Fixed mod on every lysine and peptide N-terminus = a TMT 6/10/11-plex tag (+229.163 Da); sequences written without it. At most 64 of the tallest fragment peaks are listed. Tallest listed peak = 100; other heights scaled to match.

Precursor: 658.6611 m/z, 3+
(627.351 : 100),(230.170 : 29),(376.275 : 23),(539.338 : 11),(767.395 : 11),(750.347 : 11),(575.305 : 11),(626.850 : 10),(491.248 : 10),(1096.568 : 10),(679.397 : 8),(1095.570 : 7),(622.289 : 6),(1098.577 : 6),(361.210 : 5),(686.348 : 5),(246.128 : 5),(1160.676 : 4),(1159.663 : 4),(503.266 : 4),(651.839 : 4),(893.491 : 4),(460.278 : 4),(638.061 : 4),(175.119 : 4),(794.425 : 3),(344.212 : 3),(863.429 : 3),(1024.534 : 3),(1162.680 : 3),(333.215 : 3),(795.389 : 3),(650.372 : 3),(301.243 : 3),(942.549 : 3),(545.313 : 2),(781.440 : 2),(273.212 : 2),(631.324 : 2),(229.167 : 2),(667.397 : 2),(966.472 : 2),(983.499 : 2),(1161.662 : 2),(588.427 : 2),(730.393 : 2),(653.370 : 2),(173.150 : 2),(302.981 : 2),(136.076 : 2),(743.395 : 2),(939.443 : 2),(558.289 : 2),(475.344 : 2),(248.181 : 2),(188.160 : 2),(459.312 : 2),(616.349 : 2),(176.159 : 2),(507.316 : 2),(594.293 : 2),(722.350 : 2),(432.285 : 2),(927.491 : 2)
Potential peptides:
- NM[Oxidation]MQIQSDNQYK, probability 0.98
Modified residues: oxidation on M2
Bonds covered: 10 of 11
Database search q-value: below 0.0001
Protein match: Nebulin (NEB, F6U1P4)
Taxon: Equus caballus
Measured neutral mass: 1972.961 Da
Order not shown by the fragments: S7-D8
Labelled peaks: 136.076 is imm(Y), 230.170 is tag ion, 344.212 is b1, 376.275 is y1, 491.248 is b2, 539.338 is y2, 558.289 is b3-CH4SO, 594.293 is a3, 622.289 is b3, 650.372 is y3-NH3, 667.397 is y3, 686.348 is b4-CH4SO, 722.350 is a4, 750.347 is b4, 781.440 is y4, 863.429 is b5, 927.491 is b6-CH4SO, 966.472 is y6-NH3, 983.499 is y6

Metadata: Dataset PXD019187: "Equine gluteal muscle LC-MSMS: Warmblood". The analysed material came from Equus caballus. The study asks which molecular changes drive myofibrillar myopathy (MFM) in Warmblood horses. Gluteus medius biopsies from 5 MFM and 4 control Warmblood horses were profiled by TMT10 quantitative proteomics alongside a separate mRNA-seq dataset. Sample details: strain: Warmblood; material: gluteus medius muscle; mixed groups: myofibrillar myopathy and control horses in one TMT10 set; extract: RIPA buffer protein extract, tryptic peptides. The protease used was trypsin. Instrument for these spectra: Q Exactive HF.